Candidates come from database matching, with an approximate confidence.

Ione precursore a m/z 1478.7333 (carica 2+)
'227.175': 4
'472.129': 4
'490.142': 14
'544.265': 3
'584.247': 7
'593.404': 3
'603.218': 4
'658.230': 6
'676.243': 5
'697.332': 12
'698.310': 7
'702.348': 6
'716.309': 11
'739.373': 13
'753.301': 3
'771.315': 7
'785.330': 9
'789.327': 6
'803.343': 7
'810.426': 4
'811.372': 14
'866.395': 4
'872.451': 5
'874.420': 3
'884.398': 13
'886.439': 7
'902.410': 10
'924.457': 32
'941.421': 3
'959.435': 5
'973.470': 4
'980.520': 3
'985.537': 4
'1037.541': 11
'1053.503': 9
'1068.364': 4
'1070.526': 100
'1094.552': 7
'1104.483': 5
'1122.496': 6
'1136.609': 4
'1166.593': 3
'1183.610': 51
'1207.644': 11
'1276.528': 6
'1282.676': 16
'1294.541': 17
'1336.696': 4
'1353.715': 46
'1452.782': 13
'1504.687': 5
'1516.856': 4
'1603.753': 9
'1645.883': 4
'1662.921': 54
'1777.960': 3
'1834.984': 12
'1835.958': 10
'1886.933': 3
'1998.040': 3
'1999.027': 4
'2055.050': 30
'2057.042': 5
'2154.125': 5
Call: LLSDDGDSVGYGDPLVAVLPSFHDINIQ (very high)
Modified residues: none; Precursor mass error: +0.6 ppm; Cleavages seen: 17 of 27; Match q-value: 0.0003; Measured neutral mass: 2955.452 Da; Residues whose order the peaks leave open: S3-D5, G6-D7, P14-L15, H23-Q28
Matched peaks:
739.373: y6
886.439: y7
973.470: y8
1070.526: y9
1183.610: y10
1282.676: y11
1353.715: y12
1452.782: y13
1662.921: y15
1777.960: y16
1834.984: y17
1998.040: y18
2055.050: y19
2154.125: y20
227.175: b2
544.265: b5
716.309: b7
803.343: b8
902.410: b9
959.435: b10
1122.496: b11
1294.541: b13
1504.687: b15
1603.753: b16
1886.933: b19
1053.503: y9-NH3
1166.593: y10-NH3
1336.696: y12-NH3
1645.883: y15-NH3
785.330: b8-H2O
884.398: b9-H2O
941.421: b10-H2O
1104.483: b11-H2O
1276.528: b13-H2O
874.420: a9
584.247: int. PSFHD
593.404: int. PLVAVL
697.332: int. PSFHDI
1999.027: y18 isotope

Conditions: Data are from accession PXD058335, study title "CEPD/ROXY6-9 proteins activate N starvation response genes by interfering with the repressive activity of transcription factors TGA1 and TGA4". Biological source: Arabidopsis thaliana. The sample: strain: Col-0; material: root; treatment: biotin 150 µM, 1 h; extract: streptavidin pull-down of biotinylated proteins. The digest was prepared with trypsin. The experiment used Q Exactive HF as its mass spectrometer. The software merged each recognised isotope cluster into one peak at charge 1.